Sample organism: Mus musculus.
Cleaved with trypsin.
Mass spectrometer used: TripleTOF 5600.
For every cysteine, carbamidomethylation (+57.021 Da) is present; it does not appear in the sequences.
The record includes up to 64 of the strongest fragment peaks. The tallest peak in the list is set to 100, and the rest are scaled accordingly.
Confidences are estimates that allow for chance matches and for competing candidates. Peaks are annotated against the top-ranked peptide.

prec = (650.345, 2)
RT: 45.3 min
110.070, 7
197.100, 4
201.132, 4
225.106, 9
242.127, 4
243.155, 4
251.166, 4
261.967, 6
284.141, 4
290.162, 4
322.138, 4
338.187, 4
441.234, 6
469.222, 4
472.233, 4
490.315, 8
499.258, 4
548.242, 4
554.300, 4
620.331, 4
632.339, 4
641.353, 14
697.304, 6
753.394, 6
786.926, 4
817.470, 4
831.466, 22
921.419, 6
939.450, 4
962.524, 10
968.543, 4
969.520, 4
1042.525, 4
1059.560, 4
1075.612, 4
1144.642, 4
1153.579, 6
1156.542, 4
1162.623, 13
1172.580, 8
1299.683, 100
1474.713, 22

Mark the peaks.
110.070 [imm(H)]; 197.100 [a2]; 338.187 [b3]; 469.222 [b4]; 697.304 [b6]; 831.466 [y7]; 921.419 [b8-H2O]; 939.450 [b8]; 962.524 [y8]; 1153.579 [b10]; 1162.623 [y10]; 1299.683 [parent]

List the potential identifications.
HSLMPMLETLK
Confidence: 0.99

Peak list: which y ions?
y7, y8 and y10.

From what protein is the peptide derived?
Apolipoprotein A-I (Apoa1, Q00623), residues 237 to 247.